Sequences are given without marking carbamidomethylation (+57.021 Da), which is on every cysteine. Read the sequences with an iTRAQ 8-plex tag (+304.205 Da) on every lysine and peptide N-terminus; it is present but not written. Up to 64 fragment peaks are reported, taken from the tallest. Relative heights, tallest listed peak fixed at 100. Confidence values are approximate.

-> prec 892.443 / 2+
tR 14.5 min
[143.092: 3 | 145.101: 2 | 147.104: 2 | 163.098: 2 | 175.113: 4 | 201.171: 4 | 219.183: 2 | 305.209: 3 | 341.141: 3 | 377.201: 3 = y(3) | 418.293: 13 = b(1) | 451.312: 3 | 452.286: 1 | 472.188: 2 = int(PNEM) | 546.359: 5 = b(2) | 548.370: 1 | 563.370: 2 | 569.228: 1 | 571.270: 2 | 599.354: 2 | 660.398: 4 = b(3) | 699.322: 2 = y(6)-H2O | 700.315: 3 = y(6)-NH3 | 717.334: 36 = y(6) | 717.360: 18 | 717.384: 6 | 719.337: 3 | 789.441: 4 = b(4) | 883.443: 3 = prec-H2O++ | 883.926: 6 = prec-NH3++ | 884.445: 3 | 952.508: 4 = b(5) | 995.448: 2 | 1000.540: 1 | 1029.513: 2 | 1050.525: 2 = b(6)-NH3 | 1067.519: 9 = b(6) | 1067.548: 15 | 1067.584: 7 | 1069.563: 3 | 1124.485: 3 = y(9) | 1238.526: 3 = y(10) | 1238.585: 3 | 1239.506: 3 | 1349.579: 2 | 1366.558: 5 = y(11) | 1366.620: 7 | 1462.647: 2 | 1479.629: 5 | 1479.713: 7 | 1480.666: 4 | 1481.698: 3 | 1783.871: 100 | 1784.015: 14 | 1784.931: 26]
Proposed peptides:
1. LQNEYDPNEMAR (prob. 99%)
Mods: only the fixed ones | Molecular formula: C68[13C]7H118N21[15N]O26S | Monoisotopic mass: 1782.8514 Da | Intensity explained: 28% | Bonds covered: 7 of 11 | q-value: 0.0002 | Precursor neutral mass: 1782.871 Da

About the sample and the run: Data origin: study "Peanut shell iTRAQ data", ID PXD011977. Sample source (organism): Arachis hypogaea. The proteins had been digested by trypsin. The instrument in this experiment was TripleTOF 5600.